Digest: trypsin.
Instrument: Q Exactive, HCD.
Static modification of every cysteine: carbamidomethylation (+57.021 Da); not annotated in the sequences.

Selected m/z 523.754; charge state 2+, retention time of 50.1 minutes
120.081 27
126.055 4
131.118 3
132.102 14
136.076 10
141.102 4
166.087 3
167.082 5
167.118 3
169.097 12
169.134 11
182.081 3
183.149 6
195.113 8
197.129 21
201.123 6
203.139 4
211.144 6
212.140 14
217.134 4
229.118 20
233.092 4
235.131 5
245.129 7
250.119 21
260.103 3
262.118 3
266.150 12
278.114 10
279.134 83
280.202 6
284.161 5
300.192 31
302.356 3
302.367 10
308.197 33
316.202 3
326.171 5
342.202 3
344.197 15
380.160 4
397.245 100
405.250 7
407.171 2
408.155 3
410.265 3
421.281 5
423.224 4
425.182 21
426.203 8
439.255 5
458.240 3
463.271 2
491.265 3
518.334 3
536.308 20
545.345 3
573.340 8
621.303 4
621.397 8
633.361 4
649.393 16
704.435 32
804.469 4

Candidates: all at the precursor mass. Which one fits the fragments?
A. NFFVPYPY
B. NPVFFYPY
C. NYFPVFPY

NYFPVFPY (C). Compare the matched b and y ions: 3 for A, 3 for B and 6 for C.

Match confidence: very likely
Assignments: 182.081 is y1+, 279.134 is y2+, 426.203 is y3+, 278.114 is b2+, 425.182 is b3+, 621.303 is b5+, 260.103 is b2-H2O+, 407.171 is b3-H2O+, 408.155 is b3-NH3+, 250.119 is a2+, 344.197 is internal FPV, 491.265 is internal FPVF, 120.081 is imm F, 136.076 is imm Y